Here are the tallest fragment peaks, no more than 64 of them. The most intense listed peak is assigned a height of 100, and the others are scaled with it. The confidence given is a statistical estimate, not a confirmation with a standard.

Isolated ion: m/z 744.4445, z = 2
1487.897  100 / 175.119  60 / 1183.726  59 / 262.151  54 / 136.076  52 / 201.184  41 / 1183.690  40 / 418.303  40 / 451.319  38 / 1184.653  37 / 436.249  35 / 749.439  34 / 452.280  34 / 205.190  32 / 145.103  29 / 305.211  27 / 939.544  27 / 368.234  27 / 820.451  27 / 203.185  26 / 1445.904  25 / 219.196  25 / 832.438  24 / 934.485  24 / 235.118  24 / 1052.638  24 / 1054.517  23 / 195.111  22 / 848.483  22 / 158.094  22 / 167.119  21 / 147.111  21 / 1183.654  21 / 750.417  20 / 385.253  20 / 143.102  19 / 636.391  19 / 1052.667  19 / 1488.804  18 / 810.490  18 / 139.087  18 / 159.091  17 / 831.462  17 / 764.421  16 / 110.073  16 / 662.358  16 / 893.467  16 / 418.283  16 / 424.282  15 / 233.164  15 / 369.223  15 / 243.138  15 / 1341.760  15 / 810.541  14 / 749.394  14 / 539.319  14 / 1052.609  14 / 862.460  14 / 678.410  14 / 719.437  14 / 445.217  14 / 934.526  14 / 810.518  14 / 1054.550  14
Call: [iTRAQ8plex]-MLEALQLPLR
ID confidence: 99%
Molecular formula: C60[13C]7H118N17[15N]O17S; Intensity explained: 17%; Precursor neutral mass: 1486.874 Da; Order not fixed by the main ion series: A4-L7, P8-L9
Explained peaks:
158.094,y1-17
175.119,y1
305.211,cleaved tag
368.234,y3-17
385.253,y3
436.249,b1
810.518,y7
939.544,y8
1052.638,y9
1183.654,b8-17

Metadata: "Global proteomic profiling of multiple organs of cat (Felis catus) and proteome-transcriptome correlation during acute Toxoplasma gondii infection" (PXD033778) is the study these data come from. Sample from Felis catus. Experimental condition: time: 7 days post-infection. Protein cleavage by trypsin. What were the spectra measured on? TripleTOF 5600.